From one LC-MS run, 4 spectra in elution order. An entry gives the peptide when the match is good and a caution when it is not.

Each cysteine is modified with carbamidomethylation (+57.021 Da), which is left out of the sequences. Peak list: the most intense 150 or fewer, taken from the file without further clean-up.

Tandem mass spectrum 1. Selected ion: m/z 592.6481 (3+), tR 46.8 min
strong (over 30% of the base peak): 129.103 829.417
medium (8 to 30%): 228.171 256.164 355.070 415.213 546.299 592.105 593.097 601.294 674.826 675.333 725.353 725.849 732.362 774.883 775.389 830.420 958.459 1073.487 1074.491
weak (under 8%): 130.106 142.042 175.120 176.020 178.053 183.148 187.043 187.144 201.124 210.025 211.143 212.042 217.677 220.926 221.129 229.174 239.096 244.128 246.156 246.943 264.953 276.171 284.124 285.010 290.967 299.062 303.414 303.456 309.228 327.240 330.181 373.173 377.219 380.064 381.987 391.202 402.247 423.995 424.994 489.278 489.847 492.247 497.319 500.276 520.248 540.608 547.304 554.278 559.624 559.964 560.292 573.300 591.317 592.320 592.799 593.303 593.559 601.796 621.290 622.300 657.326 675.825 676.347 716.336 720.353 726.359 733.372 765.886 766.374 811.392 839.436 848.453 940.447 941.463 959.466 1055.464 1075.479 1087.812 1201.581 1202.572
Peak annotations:
  175.12 y_1
  246.16 y_2
  402.25 y_4
  489.28 y_5
  546.30 y_6
  732.36 y_8
  829.42 y_9
  415.21 y_9++
  958.46 y_10
  1073.49 y_11
  1201.58 y_12
  601.29 y_12++
  674.83 y_13++
  725.35 y_14++
  774.88 y_15++
  559.62 y_16+++
  228.17 b_2
  327.24 b_3
  765.89 b_15++
  657.33 y_7-H2O
  940.45 y_10-H2O
  766.37 y_15-NH3++
  211.14 b_2-NH3
  309.23 b_3-H2O
  201.12 internal VT
  244.13 internal KD
  276.17 internal FK
  284.12 internal EPG
  373.17 internal KDE
  377.22 internal TFK
  492.25 internal TFKD
  229.17 b_2 isotope
  547.30 y_6 isotope
  559.96 y_16+++ isotope
  601.80 y_12++ isotope
  675.33 y_13++ isotope
  725.85 y_14++ isotope
  775.39 y_15++ isotope
  830.42 y_9 isotope
  959.47 y_10 isotope
  1074.49 y_11 isotope
Putative peptide: VKVTFKDEPGEGSGVAR
Estimated confidence: secure, 99%
Next best: n/a
PTMs: none
Theoretical neutral mass: 1774.9214 Da
Explained intensity: 53%

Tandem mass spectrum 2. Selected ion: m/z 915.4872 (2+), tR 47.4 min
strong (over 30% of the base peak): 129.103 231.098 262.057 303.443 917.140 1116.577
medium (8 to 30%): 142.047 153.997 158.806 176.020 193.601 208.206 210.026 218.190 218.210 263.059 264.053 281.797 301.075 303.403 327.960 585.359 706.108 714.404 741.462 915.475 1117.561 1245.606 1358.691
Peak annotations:
  1116.58 y_13
  1245.61 y_14
  1358.69 y_15
  231.10 b_2
  585.36 b_5
  714.40 b_6
  129.10 y_1-H2O
Putative peptide: TEIKIEPGTGNTTAGAAAK
Estimated confidence: uncertain, 60%
Next best: n/a

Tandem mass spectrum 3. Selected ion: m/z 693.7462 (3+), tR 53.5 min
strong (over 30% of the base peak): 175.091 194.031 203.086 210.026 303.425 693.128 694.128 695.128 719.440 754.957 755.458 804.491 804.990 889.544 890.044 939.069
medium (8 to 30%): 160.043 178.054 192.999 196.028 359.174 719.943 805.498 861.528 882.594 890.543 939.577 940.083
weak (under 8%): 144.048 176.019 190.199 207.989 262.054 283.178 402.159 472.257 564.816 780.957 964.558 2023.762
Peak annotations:
  882.59 y_8
  719.44 y_14++
  754.96 y_15++
  804.49 y_16++
  889.54 y_18++
  939.07 y_19++
  203.09 b_2
  359.17 b_4
  472.26 b_5
  175.09 a_2
  719.94 y_14++ isotope
  755.46 y_15++ isotope
  804.99 y_16++ isotope
  805.50 y_16++ 2nd isotope
  890.04 y_18++ isotope
  890.54 y_18++ 2nd isotope
  939.58 y_19++ isotope
  940.08 y_19++ 2nd isotope
Putative peptide: AMVGIVAGGGRIDKPILKAGR
Estimated confidence: probable, 90%
Next best: n/a
PTMs: none
Theoretical neutral mass: 2078.2146 Da
Explained intensity: 60%

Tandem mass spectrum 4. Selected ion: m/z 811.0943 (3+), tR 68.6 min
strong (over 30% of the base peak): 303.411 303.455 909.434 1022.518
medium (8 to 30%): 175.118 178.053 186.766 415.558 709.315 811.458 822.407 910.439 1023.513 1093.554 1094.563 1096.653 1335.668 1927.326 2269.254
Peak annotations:
  175.12 y_1
  709.32 y_5
  822.41 y_6
  909.43 y_7
  1022.52 y_8
  1093.55 y_9
  1335.67 y_11
  910.44 y_7 isotope
  1023.51 y_8 isotope
  1094.56 y_9 isotope
Putative peptide: ASAGKLPLLNMNQALSLEEFER
Estimated confidence: probable, 90%
Next best: n/a
PTMs: none
Theoretical neutral mass: 2430.2577 Da
Explained intensity: 49%

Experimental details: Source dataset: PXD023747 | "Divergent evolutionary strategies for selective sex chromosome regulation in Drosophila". The sample comes from Drosophila virilis. FLAG pull-down; on-bead trypsin digestion, reduction, alkylation, desalting; Ultimate 3000 nanoLC, 15 cm ReproSil C18-AQ column, 50-min acetonitrile gradient; Q Exactive HF, data-dependent top-10 acquisition, label-free. Cleaved with trypsin. For these measurements the instrument was Q Exactive HF and fragmentation was done by HCD.